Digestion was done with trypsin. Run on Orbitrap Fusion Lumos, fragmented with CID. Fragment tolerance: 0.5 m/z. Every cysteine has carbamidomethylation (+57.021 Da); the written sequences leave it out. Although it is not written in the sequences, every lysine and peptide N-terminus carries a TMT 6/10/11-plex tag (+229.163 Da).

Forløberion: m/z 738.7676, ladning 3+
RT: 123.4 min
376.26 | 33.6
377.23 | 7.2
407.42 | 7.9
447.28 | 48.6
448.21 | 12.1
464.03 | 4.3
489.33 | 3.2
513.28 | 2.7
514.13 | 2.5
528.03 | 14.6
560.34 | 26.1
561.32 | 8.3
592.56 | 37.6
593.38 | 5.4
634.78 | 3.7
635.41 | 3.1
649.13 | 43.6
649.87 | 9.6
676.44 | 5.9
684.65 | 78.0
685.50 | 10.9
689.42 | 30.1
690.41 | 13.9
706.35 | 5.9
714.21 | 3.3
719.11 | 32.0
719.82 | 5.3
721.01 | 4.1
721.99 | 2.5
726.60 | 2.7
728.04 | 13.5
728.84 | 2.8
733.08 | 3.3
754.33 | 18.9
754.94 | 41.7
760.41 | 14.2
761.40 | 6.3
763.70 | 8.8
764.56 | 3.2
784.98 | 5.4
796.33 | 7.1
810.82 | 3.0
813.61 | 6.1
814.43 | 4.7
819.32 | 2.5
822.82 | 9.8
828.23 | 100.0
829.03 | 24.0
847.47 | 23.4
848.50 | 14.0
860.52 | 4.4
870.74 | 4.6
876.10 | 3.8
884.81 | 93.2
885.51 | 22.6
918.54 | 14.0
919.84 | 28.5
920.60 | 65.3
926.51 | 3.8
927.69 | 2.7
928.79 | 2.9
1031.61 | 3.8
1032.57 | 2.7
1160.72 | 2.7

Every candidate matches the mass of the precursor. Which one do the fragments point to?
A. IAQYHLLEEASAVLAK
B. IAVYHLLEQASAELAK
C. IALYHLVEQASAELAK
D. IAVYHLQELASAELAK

D fits best. Totals of matched b and y ions: 6 for A, 20 for B, 15 for C and 24 for D.

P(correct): 99%
Marked peaks: 376.26 (y1) | 447.28 (y2) | 560.34 (y3) | 689.42 (y4) | 760.41 (y5) | 847.47 (y6) | 918.54 (y7) | 1031.61 (y8) | 1160.72 (y9) | 513.28 (b3) | 676.44 (b4) | 926.51 (b6) | 528.03 (b7²⁺) | 592.56 (b8²⁺) | 649.13 (b9²⁺) | 684.65 (b10²⁺) | 728.04 (b11²⁺) | 763.70 (b12²⁺) | 828.23 (b13²⁺) | 884.81 (b14²⁺) | 919.84 (b15²⁺) | 719.11 (b11-H2O²⁺) | 754.33 (b12-H2O²⁺) | 377.23 (y1 iso1) | 448.21 (y2 iso1) | 561.32 (y3 iso1) | 690.41 (y4 iso1) | 761.40 (y5 iso1) | 848.50 (y6 iso1) | 927.69 (b6 iso1) | 1032.57 (y8 iso1)